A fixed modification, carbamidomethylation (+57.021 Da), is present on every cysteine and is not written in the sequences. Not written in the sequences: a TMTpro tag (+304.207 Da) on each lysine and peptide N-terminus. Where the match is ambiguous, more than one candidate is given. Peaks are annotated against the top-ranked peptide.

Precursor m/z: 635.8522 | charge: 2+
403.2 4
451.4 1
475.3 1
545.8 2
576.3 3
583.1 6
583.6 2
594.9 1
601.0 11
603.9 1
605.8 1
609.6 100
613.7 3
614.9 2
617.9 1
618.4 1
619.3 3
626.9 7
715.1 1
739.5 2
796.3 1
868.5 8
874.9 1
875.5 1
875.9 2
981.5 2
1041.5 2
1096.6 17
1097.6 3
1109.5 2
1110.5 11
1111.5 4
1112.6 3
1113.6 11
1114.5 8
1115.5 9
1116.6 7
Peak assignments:
403.2	y3
475.3	b2
576.3	b3
739.5	b4
868.5	b5
981.5	b6
1096.6	b7
626.9	precursor-H2O²⁺
1097.6	b7+i
Possible sequences:
1. GLTYELDR (prob. 90%)
Chemical formula: C50[13C]7H92N12[15N]2O18
Calculated mass: 1269.6890 Da
Error: +0.7 ppm
Intensity explained: 19%
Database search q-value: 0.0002
From protein: N-formylglutamate deformylase [alternative form] (KY5_3257c, A0A291Q9X1)
Position in protein: 41-48
Measured neutral mass: 1269.690 Da
Order not fixed by the main ion series: G1-L2

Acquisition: Sample from Streptomyces formicae. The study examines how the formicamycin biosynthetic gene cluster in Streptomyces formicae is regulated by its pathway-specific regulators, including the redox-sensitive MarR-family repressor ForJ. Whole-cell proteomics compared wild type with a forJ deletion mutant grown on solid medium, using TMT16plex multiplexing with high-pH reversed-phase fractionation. Sample details: material: whole-cell biomass; medium: SFM agar; time: 5 days growth. Digestion protease: trypsin. Tandem mass spectra were obtained on Orbitrap Eclipse by means of CID fragmentation. Low-resolution MS/MS; allow 0.5 m/z on fragment masses.